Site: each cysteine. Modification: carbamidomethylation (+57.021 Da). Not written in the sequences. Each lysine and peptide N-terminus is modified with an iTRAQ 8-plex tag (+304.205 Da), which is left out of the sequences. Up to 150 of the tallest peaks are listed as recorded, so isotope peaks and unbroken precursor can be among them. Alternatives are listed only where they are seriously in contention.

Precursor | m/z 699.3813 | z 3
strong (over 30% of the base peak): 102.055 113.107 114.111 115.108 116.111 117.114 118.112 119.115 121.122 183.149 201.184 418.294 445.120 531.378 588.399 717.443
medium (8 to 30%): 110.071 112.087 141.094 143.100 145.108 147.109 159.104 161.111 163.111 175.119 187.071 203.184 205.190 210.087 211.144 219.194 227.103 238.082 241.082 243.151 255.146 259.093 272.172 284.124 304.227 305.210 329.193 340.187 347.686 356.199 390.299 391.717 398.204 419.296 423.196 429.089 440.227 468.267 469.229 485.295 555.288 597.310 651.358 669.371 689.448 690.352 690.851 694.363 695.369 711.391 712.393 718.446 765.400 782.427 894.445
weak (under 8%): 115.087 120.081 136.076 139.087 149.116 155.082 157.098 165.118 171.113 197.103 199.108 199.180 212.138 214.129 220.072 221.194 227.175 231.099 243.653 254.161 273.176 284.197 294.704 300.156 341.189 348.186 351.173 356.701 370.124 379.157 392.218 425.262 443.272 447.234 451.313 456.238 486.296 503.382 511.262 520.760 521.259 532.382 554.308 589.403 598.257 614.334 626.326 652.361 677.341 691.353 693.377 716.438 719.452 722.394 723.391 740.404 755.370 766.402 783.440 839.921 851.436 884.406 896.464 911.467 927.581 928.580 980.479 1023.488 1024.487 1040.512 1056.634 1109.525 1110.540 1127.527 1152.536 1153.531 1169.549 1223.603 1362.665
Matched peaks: 175.119 -> y1 +R, 272.172 -> y2 +P, 485.295 -> y4 +GR, 243.151 -> y4^2, 614.334 -> y5 +E, 711.391 -> y6 +P, 356.199 -> y6^2, 782.427 -> y7 +A, 391.717 -> y7^2, 911.467 -> y8 +E, 456.238 -> y8^2, 1040.512 -> y9 +E, 520.760 -> y9^2, 1169.549 -> y10 +E, 690.352 -> y12^2 +PL, 839.921 -> y15^2 +LGE, 418.294 -> b1 +L, 531.378 -> b2 +L, 588.399 -> b3 +G, 717.443 -> b4 +E, 927.581 -> b6 +PL, 1056.634 -> b7 +E, 254.161 -> y2-H2O, 255.146 -> y2-NH3, 468.267 -> y4-NH3, 597.310 -> y5-NH3, 694.363 -> y6-NH3, 347.686 -> y6-NH3^2, 765.400 -> y7-NH3, 894.445 -> y8-NH3, 447.234 -> y8-H2O^2, 1023.488 -> y9-NH3, 1152.536 -> y10-NH3, 1362.665 -> y12-NH3, 390.299 -> a1, 503.382 -> a2, 689.448 -> a4, 693.377 -> precursor-H2O^3, 171.113 -> internal LG, 183.149 -> internal PL-CO, 187.071 -> internal GE, 199.108 -> internal EP-CO, 211.144 -> internal PL, 214.129 -> internal GR, 227.103 -> internal EP, 231.099 -> internal EE-CO, 241.082 -> internal EE-H2O, 259.093 -> internal EE, 284.124 -> internal GEP, 300.156 -> internal LGE, 340.187 -> internal EPL, 440.227 -> internal PEGR, 469.229 -> internal EPLE, 102.055 -> immonium E, 112.087 -> immonium R-NH3, 305.210 -> whole tag, 113.107 -> reporter ion, 114.111 -> reporter ion, 115.108 -> reporter ion, 116.111 -> reporter ion, 117.114 -> reporter ion, 118.112 -> reporter ion, 119.115 -> reporter ion, 121.122 -> reporter ion, 243.653 -> y4^2 iso1, 273.176 -> y2 iso1, 341.189 -> internal EPL iso1, 348.186 -> y6-NH3^2 iso1, 356.701 -> y6^2 iso1, 392.218 -> y7^2 iso1, 419.296 -> b1 iso1, 486.296 -> y4 iso1, 521.259 -> y9^2 iso1, 532.382 -> b2 iso1, 589.403 -> b3 iso1, 690.851 -> y12^2 iso1, 691.353 -> y12^2 iso2, 695.369 -> y6-NH3 iso1, 712.393 -> y6 iso1, 718.446 -> b4 iso1, 719.452 -> b4 iso2, 766.402 -> y7-NH3 iso1, 783.440 -> y7 iso1, 928.580 -> b6 iso1, 1024.487 -> y9-NH3 iso1, 1153.531 -> y10-NH3 iso1
Call: LLGEPLEEEAPEGRPR (99%)
Chemical formula: C84[13C]7H150N25[15N]O30
Error: +0.2 ppm
Share of listed intensity explained: 70%
Backbone bonds with an ion: 13 of 15
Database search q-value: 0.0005
Precursor neutral mass: 2095.122 Da
Order taken from the database: P5-L6, G13-R14

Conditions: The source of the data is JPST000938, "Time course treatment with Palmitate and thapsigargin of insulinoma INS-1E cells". Species sampled: Rattus rattus. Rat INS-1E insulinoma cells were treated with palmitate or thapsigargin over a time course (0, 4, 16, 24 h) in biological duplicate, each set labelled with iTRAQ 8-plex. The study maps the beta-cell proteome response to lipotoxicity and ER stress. Sample details: material: INS-1E insulinoma cells; strain: INS-1E. Digestion was done with trypsin. Measured on LTQ Orbitrap Velos (HCD).